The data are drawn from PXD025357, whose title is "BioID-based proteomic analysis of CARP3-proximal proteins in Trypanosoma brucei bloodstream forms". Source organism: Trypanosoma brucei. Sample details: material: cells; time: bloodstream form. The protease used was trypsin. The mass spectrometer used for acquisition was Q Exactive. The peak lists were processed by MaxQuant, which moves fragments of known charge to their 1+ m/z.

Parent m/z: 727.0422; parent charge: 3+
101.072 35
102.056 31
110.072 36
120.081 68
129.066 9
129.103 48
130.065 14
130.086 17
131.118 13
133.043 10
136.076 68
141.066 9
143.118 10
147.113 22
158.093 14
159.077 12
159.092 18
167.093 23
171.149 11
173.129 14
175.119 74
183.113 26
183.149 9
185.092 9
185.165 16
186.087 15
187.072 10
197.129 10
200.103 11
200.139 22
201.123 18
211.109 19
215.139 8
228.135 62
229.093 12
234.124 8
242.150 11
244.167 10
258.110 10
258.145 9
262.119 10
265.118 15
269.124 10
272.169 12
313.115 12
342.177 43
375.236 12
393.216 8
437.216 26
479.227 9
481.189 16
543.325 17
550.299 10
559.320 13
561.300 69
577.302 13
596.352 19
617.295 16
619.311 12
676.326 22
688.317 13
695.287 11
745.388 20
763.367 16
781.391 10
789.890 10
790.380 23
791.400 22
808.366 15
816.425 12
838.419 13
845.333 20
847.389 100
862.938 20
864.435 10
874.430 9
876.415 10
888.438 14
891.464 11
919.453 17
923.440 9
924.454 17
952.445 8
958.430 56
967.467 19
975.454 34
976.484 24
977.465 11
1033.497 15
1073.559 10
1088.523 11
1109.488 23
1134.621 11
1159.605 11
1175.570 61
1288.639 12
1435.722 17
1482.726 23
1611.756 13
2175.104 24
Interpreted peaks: 847.389 y8 | 175.119 y1 | 561.300 y5 | 228.135 b2 | 1175.570 y11 | 958.430 y9-NH3 | 342.177 b3 | 110.072 immonium H | 101.072 immonium Q | 975.454 y9 | 102.056 immonium E | 437.216 internal LEH[Carbamidomethyl] | 183.113 internal IS-H2O | 976.484 y17++ | 1482.726 y13 | 790.380 y7 | 200.139 a2 | 676.326 y6 | 862.938 y15++ | 211.109 b2-NH3 | 201.123 internal IS | 186.087 internal QG | 1033.497 y18++ | 173.129 internal IS-CO | 158.093 y1-NH3 | 838.419 b15++ | 1611.756 y14 | 229.093 internal NN | 1288.639 y12 | 375.236 y3 | 159.077 internal GE-CO | 242.150 internal IQ | 891.464 b7 | 1088.523 y10 | 1073.559 b9-H2O | 550.299 internal ILEH[Carbamidomethyl] | 187.072 internal GE | 479.227 y9-H2O++ | 874.430 b7-NH3
Likeliest peptide: LNNILEH[Carbamidomethyl]ISIQGNDGETVR
ID confidence: strong
Alternative assignments: none in contention
Mods: carbamidomethylation on H7
Formula: C91H151N29O33
Calculated mass: 2178.1029 Da
Precursor mass error: +0.9 ppm
Neutral mass: 2178.105 Da